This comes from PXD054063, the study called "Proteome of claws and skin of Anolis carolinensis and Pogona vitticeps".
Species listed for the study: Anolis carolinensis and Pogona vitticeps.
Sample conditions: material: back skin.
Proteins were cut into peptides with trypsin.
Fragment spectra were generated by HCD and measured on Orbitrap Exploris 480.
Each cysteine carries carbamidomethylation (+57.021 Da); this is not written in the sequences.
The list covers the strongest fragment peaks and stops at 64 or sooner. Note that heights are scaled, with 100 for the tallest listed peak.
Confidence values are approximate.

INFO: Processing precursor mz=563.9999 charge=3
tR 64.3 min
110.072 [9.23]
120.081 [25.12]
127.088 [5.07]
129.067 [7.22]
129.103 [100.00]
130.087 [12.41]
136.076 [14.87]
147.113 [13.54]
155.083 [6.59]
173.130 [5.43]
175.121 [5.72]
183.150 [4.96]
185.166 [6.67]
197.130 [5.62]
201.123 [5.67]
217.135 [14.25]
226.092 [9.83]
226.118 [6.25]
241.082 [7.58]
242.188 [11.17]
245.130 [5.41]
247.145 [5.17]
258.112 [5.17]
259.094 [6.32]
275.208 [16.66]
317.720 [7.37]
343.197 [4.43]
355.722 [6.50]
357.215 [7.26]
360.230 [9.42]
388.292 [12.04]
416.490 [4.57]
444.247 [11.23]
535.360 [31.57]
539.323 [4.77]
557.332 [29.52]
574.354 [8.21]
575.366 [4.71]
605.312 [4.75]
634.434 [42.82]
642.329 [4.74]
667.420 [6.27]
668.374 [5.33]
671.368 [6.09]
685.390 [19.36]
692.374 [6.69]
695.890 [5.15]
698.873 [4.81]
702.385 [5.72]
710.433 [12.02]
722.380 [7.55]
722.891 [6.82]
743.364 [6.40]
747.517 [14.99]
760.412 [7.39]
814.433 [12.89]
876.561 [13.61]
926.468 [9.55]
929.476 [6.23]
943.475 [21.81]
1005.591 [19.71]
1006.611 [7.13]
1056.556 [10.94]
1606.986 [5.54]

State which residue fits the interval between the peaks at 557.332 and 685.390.
They sit 128.058 apart, and that matches glutamine (Q) (residue mass 128.059).

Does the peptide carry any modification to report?
No, none.

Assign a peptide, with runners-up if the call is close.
{"KVESLQEEIVFLKK": 0.99}

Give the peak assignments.
147.113 y1, 275.208 y2, 388.292 y3, 535.360 y4, 634.434 y5, 317.720 y5(2+), 747.517 y6, 876.561 y7, 1005.591 y8, 357.215 b3, 444.247 b4, 557.332 b5, 685.390 b6, 343.197 b6(2+), 814.433 b7, 943.475 b8, 1056.556 b9, 129.103 y1-H2O, 130.087 y1-NH3, 539.323 b5-H2O, 173.130 internal-SL-CO, 201.123 internal-SL, 241.082 internal-EE-H2O, 242.188 internal-LK, 247.145 internal-VF, 258.112 internal-QE, 259.094 internal-EE, 360.230 internal-IVF, 120.081 imm. F